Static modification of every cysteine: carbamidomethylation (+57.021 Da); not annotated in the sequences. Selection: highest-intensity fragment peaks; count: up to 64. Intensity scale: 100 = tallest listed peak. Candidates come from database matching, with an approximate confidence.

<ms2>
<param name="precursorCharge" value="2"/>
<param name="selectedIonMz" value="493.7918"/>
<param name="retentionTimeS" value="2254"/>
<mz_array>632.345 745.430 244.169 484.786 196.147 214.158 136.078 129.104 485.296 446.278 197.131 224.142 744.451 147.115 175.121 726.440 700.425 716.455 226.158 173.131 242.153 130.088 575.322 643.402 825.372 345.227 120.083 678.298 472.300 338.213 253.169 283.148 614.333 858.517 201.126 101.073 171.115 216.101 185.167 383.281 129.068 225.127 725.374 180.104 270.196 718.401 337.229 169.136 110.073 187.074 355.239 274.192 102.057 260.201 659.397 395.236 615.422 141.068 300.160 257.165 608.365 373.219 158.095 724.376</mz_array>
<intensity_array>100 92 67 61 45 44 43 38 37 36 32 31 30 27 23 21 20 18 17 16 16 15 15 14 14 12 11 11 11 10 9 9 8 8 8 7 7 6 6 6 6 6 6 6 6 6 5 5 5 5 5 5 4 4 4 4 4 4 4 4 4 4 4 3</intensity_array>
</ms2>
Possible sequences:
- QLLGETAVR	65%
- QILGETAVR	30%
Neutral mass: 985.569 Da
Fragment assignments for the first candidate: 175.121 (y1+) | 274.192 (y2+) | 345.227 (y3+) | 446.278 (y4+) | 575.322 (y5+) | 632.345 (y6+) | 745.430 (y7+) | 373.219 (y7++) | 858.517 (y8+) | 242.153 (b2+) | 355.239 (b3+) | 158.095 (y1-NH3+) | 257.165 (y2-NH3+) | 614.333 (y6-H2O+) | 224.142 (b2-H2O+) | 225.127 (b2-NH3+) | 337.229 (b3-H2O+) | 338.213 (b3-NH3+) | 395.236 (b4-NH3+) | 101.073 (a1+) | 214.158 (a2+) | 484.786 (precursor-H2O++) | 171.115 (LG internal) | 187.074 (GE internal) | 300.160 (LGE internal) | 102.057 (immonium E)

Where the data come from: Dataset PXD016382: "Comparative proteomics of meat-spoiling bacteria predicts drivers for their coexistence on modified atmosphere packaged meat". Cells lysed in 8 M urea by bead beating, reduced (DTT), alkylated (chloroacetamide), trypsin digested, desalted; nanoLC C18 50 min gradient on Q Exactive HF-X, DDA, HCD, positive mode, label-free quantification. Sample details: material: bacterial cells; medium: meat simulation medium; time: exponential growth phase. Digested with trypsin. Which instrument and fragmentation? Q Exactive HF-X and HCD.